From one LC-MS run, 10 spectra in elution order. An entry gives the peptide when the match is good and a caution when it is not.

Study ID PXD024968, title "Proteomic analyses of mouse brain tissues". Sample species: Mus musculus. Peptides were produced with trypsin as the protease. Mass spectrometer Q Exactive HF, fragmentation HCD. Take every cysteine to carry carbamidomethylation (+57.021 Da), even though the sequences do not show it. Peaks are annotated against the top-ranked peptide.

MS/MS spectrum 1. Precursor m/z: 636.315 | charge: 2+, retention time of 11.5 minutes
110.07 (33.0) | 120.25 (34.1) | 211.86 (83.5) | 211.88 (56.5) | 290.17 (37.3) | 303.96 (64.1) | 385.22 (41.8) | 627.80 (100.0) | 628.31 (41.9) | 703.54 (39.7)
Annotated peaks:
ion	m/z
b3	385.22
parent-NH3^2	627.80
imm H	110.07
Top candidate: REVNSTHWSR - weak

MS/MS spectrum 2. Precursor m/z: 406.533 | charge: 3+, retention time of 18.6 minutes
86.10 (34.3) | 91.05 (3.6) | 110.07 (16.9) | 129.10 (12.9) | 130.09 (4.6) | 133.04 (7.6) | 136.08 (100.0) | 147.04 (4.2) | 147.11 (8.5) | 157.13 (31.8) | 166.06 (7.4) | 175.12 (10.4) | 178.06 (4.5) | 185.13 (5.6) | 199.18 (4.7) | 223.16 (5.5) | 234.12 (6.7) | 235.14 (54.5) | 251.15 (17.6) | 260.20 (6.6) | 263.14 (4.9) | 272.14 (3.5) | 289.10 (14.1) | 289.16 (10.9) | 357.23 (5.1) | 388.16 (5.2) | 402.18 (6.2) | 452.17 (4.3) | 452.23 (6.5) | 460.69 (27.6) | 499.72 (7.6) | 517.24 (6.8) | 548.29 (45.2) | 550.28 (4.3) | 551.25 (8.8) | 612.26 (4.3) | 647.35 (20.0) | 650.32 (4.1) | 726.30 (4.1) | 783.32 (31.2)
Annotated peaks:
ion	m/z
y1	175.12
y2	289.16
y3	452.23
y4	612.26
y5	726.30
y6	783.32
y7^2	460.69
y8^2	517.24
b2	185.13
y2-NH3	272.14
a2	157.13
int. LH-CO	223.16
int. LH	251.15
imm L/I	86.10
imm H	110.07
imm C(cam)	133.04
imm Y	136.08
Top candidate: ALLHGNCYNR - very strong

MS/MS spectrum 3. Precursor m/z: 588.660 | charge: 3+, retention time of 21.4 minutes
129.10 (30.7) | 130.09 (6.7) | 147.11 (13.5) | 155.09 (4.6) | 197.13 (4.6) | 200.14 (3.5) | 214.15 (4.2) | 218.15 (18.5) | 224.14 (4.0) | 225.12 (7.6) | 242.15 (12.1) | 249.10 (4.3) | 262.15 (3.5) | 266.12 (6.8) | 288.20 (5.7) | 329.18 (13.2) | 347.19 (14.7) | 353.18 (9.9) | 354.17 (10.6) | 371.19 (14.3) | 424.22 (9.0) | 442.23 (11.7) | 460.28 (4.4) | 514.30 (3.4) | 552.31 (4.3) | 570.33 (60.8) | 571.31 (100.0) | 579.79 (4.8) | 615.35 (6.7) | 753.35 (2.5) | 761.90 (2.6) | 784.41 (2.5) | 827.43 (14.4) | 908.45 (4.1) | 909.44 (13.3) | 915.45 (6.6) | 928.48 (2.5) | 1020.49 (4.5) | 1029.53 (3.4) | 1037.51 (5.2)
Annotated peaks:
ion	m/z
y2	288.20
y4	514.30
y5	615.35
y7	827.43
y8	928.48
y9	1029.53
y13^2	761.90
Top candidate: LKDKIHTTPDTPEIR - strong

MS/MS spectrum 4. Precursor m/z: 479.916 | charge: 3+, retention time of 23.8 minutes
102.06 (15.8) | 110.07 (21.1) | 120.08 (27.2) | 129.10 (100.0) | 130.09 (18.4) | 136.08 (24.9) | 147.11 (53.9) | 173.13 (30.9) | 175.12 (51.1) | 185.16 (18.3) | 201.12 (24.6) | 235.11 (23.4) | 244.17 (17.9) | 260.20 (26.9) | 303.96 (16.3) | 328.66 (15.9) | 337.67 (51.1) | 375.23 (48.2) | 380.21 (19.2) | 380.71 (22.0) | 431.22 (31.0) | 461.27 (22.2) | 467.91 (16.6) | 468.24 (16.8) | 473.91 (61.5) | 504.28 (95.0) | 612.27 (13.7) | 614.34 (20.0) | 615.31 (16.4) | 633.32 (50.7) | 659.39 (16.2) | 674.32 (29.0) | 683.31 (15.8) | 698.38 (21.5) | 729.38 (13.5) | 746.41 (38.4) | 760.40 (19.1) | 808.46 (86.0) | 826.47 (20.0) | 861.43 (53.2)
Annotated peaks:
ion	m/z
y1	175.12
y3	375.23
y4	504.28
y5	633.32
y6	746.41
y7	861.43
y7^2	431.22
y5-H2O	615.31
y6-NH3	729.38
b5-H2O	674.32
b5-H2O^2	337.67
a1	102.06
parent-H2O^3	473.91
int. SI-CO	173.13
int. SI	201.12
imm Y	136.08
Top candidate: EYRKDLEESIR - very strong

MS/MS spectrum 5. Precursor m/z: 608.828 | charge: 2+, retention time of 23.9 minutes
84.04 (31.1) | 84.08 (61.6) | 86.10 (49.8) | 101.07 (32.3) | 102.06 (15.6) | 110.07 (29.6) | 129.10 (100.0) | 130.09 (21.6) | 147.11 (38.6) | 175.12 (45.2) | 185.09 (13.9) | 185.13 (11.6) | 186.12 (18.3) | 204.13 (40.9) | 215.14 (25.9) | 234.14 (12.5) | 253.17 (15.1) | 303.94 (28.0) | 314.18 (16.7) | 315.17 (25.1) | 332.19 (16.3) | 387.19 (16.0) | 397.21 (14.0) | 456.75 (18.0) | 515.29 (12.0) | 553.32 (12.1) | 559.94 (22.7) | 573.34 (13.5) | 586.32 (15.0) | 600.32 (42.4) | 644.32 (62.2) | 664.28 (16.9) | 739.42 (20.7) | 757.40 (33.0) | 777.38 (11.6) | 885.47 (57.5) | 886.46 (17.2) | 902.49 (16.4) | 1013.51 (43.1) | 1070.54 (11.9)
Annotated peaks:
ion	m/z
y1	147.11
y2	204.13
y3	332.19
y5	573.34
b5	644.32
b7	885.47
b9	1070.54
y1-H2O	129.10
y1-NH3	130.09
y2-H2O	186.12
y3-H2O	314.18
y3-NH3	315.17
parent-NH3^2	600.32
imm E-H2O	84.04
imm K-NH3	84.08
imm L/I	86.10
imm Q	101.07
imm E	102.06
Top candidate: MVQERQLQGK - strong

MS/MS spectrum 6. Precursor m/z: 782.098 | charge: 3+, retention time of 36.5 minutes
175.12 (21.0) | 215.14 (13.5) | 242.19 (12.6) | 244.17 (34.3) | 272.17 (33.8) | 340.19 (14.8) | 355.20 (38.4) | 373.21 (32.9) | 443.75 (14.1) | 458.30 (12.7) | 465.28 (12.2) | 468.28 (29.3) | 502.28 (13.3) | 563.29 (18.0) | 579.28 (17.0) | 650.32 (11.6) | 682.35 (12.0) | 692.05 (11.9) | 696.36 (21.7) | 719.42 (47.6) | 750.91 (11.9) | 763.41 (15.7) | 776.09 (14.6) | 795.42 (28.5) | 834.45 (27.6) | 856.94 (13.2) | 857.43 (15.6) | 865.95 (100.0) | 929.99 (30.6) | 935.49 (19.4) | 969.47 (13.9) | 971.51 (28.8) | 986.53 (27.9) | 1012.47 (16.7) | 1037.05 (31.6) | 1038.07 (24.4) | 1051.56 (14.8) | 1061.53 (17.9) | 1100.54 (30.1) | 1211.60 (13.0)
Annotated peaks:
ion	m/z
y2	244.17
y6	719.42
y7	834.45
y8	971.51
y9	1100.54
y11^2	696.36
y14^2	865.95
y15^2	929.99
y16^2	986.53
y17^2	1037.05
b4	373.21
y10-NH3	1211.60
y14-H2O^2	856.94
y14-NH3^2	857.43
b4-H2O	355.20
b5-H2O	468.28
parent-H2O^3	776.09
int. IT	215.14
int. LK	242.19
int. PLE	340.19
Top candidate: TGITLKPLEYKEHDFRTAPK - strong

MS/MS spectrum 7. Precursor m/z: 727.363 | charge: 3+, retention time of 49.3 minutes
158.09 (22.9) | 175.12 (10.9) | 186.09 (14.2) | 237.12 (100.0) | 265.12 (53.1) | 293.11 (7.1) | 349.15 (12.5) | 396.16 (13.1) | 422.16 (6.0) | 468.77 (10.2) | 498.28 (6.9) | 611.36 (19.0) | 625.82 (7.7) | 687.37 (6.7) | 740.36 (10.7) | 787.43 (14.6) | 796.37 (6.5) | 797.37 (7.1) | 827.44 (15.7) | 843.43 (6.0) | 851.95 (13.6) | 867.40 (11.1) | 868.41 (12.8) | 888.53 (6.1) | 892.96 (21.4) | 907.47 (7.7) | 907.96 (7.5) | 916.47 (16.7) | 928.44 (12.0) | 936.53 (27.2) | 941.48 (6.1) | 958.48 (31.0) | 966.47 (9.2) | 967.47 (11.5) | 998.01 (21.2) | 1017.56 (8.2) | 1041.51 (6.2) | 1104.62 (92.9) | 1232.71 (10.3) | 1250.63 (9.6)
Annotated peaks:
ion	m/z
y1	175.12
y4	498.28
y5	611.36
y8	936.53
y8^2	468.77
y10	1104.62
y11	1232.71
y15^2	827.44
y16^2	892.96
y17^2	958.48
b2	265.12
b3	396.16
y1-NH3	158.09
a2	237.12
Top candidate: TYMMSNGYKPAPLDLSHVR - strong

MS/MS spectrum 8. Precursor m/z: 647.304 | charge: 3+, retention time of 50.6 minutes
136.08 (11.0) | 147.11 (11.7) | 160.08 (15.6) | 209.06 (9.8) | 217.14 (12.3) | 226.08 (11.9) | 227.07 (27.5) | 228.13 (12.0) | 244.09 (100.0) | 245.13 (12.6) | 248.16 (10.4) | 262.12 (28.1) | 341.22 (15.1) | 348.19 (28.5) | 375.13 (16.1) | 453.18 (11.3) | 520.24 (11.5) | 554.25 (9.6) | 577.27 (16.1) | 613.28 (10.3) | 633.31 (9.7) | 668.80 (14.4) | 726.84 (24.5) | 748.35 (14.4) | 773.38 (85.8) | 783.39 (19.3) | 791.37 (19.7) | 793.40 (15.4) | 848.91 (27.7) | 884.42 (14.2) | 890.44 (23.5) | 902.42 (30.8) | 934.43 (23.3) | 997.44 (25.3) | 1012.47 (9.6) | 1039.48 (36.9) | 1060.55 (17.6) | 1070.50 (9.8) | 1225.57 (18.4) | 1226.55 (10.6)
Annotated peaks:
ion	m/z
y1	147.11
y4	348.19
y6	577.27
y8	773.38
y9	902.42
y10	1039.48
y10^2	520.24
y11	1225.57
y11^2	613.28
y13^2	726.84
y14^2	783.39
y15^2	848.91
b2	244.09
b3	375.13
y9-H2O	884.42
y12-NH3^2	668.80
b2-H2O	226.08
b2-NH3	227.07
int. ML-CO	217.14
int. VQ	228.13
int. ML	245.13
int. LVQ	341.22
int. WHE	453.18
Top candidate: DQMLVQWHEPVNDGGSK - very strong

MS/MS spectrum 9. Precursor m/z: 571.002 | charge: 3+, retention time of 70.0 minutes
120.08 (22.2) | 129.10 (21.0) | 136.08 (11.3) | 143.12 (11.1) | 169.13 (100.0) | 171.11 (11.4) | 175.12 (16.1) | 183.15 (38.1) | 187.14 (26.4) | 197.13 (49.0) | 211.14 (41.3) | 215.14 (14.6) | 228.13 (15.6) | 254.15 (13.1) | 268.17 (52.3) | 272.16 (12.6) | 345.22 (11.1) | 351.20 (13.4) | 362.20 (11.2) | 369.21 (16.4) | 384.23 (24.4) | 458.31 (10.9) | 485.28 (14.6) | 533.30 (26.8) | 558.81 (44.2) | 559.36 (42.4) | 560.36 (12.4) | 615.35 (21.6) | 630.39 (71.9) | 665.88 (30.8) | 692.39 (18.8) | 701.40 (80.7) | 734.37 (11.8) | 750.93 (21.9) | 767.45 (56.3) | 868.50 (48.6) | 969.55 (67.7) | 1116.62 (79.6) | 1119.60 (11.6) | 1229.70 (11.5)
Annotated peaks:
ion	m/z
y1	175.12
y3	345.22
y4	458.31
y6	630.39
y7	767.45
y7^2	384.23
y8	868.50
y9	969.55
y9^2	485.28
y10	1116.62
y10^2	558.81
y11	1229.70
y11^2	615.35
y12^2	665.88
y13^2	701.40
y14^2	750.93
y15^3	533.30
b2	211.14
y13-H2O^2	692.39
a2	183.15
int. VA-CO	143.12
int. PV-CO	169.13
int. VA	171.11
int. TI-CO	187.14
int. PV	197.13
int. TI	215.14
int. VAT-H2O	254.15
int. PVA	268.17
int. VAT	272.16
int. TIF	362.20
int. PVAT	369.21
imm F	120.08
Top candidate: LPVATIFTTHATLLGR - very strong

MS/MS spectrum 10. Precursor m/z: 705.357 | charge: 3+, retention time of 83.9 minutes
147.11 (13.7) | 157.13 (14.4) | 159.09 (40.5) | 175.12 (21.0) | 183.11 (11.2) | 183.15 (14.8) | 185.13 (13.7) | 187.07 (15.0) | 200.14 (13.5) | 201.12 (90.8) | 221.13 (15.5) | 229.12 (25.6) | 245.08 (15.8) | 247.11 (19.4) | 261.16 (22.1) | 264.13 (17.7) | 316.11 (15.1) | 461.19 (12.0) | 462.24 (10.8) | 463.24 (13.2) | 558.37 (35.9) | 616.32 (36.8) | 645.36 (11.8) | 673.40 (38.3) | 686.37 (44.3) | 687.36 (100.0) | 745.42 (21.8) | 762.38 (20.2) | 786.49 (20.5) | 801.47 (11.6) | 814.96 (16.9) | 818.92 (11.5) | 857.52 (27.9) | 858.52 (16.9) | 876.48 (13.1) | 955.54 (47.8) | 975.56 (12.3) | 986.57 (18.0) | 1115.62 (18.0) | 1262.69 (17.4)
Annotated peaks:
ion	m/z
y1	175.12
y5	558.37
y6	673.40
y7	786.49
y8	857.52
y9	986.57
y10	1115.62
y11	1262.69
y13^2	762.38
y14^2	818.92
b3-NH3	461.19
a2	264.13
imm W	159.09
Top candidate: QYWLTCFEEALDGVVKR - strong